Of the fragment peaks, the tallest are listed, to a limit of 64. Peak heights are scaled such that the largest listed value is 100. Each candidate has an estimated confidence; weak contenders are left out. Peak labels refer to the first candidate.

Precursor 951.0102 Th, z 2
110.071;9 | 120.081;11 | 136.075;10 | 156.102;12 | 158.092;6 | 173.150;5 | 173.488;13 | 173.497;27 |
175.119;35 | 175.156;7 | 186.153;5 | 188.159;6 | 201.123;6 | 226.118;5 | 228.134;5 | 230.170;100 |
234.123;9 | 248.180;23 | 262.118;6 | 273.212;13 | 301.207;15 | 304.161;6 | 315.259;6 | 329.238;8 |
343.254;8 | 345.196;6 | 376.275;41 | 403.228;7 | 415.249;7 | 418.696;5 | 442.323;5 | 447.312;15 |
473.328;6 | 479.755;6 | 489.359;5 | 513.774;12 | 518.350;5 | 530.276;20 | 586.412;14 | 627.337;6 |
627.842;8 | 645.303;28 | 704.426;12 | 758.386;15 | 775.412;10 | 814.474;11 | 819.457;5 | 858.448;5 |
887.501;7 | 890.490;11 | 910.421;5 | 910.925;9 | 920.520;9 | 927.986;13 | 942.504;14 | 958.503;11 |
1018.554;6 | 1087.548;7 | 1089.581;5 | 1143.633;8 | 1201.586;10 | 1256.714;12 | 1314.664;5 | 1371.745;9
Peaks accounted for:
- 175.119: y1 +R
- 304.161: y2 +E
- 403.228: y3 +V
- 814.474: y7
- 1143.633: y9 +K(lac)E
- 1256.714: y10 +L
- 1371.745: y11 +D
- 301.207: b1 +(tmt)-A
- 415.249: b2 +N
- 530.276: b3 +D
- 645.303: b4 +D
- 758.386: b5 +L
- 958.503: b6 +K(lac)
- 1087.548: b7 +E
- 1201.586: b8 +N
- 1314.664: b9 +I
- 158.092: y1-NH3
- 273.212: a1
- 942.504: precursor-NH3^2
- 230.170: whole tag
Call: (tmt)-ANDDLK(lac)ENIAIVER
Confidence in the match: more likely than not, 75%
Measured neutral mass: 1900.006 Da

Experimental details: Sample origin: Sus scrofa domesticus. Conditions of this sample: strain: Large White; material: myocardial tissue. Digestion: trypsin. Instrument = Orbitrap Fusion; fragmentation = HCD.